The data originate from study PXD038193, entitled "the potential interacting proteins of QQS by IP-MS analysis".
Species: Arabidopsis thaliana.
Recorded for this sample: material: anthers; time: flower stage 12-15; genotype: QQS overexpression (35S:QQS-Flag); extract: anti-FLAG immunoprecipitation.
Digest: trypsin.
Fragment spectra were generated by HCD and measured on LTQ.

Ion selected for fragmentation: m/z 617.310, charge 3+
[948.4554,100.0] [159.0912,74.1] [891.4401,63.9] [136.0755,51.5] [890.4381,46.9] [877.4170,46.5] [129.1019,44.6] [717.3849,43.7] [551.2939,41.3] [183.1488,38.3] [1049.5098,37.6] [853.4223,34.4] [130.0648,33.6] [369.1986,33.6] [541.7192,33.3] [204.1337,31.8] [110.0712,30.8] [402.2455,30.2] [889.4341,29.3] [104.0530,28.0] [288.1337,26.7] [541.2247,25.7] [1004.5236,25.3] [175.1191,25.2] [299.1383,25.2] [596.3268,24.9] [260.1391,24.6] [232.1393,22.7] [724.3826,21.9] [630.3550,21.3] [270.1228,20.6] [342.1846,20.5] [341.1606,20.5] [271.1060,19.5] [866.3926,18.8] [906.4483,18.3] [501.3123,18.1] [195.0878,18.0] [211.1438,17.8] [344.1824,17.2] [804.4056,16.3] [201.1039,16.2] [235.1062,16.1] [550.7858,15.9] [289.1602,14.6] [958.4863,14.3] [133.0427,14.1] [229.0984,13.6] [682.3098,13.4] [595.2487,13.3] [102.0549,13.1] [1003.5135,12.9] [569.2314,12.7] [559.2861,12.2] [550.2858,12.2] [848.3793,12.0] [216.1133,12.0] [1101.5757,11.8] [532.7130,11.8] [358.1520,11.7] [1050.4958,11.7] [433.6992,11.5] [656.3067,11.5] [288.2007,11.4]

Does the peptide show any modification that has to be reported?
No modifications to list.

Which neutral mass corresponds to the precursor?
From (m/z − 1.00728) × 3 we get 1848.908 Da.

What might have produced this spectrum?
SSHQELTTIEQNIHGR - confident

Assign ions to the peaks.
853.4223 = y_7; 369.1986 = y_3; 110.0712 = imm(H); 175.1191 = y_1; 596.3268 = y_5; 232.1393 = y_2; 724.3826 = y_6; 866.3926 = b_8-H2O; 682.3098 = b_6; 102.0549 = imm(E); 569.2314 = b_5; 559.2861 = y_14+++; 433.6992 = b_8-H2O++